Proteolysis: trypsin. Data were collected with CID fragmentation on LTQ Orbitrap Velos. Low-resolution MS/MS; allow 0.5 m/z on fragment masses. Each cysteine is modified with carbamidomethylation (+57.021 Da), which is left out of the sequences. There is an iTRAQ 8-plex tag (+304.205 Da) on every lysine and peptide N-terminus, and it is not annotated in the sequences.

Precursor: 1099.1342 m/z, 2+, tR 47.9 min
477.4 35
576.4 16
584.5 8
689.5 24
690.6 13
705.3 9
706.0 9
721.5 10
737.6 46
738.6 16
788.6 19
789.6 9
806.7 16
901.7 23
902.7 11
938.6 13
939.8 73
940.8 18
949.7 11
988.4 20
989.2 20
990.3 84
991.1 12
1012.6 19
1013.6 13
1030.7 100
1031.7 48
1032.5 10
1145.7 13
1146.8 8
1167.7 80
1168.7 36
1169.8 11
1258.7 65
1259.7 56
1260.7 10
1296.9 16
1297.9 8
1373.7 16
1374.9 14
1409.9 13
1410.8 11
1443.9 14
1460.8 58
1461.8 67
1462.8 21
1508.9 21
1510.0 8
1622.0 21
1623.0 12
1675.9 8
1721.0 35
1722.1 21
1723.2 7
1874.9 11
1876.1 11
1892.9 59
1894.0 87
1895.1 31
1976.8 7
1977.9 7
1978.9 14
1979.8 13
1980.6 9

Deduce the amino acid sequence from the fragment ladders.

Precursor m/z 1099.1342, charge 2+, neutral mass 2196.254 Da.

y fragments, read from the C-terminus, starting with one water and one proton (19.018):
y 477.4: +458.4 = unidentified residues
y 576.4: +99.0 = V
y 689.5: +113.1 = L/I
y 788.6: +99.1 = V
y 901.7: +113.1 = L/I
y 1030.7: +129.0 = E
y 1145.7: +115.0 = D
y 1258.7: +113.0 = L/I
y 1373.7: +115.0 = D
y 1460.8: +87.1 = S
Step from the final y ion to the whole peptide (MH+): 736.5 = K(+304.21) with the terminal +304.21

b series, reading in from the N-terminus, initial value a proton (1.007):
b1 737.6: +736.6 = K(+304.21) with the terminal +304.21
b3 939.8: +202.2 = possibly A + M, or D + S, or T + T
b5 1167.7: +227.9 = possibly D + L/I, or E + V, or M + P, or N + N
b6 1296.9: +129.2 = E
b7 1409.9: +113.0 = L/I
b8 1508.9: +99.0 = V
b9 1622.0: +113.1 = L/I
b10 1721.0: +99.0 = V
From the last b ion up to MH+ less water: 458.3 = unidentified residues

From these steps alone: KSDLDELVLV[458.4]. I and L are not distinguished.

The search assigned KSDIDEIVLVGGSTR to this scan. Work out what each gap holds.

- GGSTR: calculated 458.224, observed 458.4
Its calculated mass is 2196.258 Da, and the precursor gives 2196.254.

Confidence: 0.99
Assigned peaks: {"y5+": 477.4, "y6+": 576.4, "y7+": 689.5, "y7+ isotope": 690.6, "b1+": 737.6, "b1+ isotope": 738.6, "y8+": 788.6, "y8+ isotope": 789.6, "b2-H2O+": 806.7, "y9+": 901.7, "y9+ isotope": 902.7, "b3+": 939.8, "b3+ isotope": 940.8, "y10+": 1030.7, "y10+ isotope": 1031.7, "y11+": 1145.7, "y11+ isotope": 1146.8, "b5+": 1167.7, "b5+ isotope": 1168.7, "y12+": 1258.7, "y12+ isotope": 1259.7, "b6+": 1296.9, "b6+ isotope": 1297.9, "y13+": 1373.7, "y13+ isotope": 1374.9, "b7+": 1409.9, "b7+ isotope": 1410.8, "y14-NH3+": 1443.9, "y14+": 1460.8, "b8+": 1508.9, "b8+ isotope": 1510.0, "b9+": 1622.0, "b9+ isotope": 1623.0, "b10+": 1721.0, "b10+ isotope": 1722.1}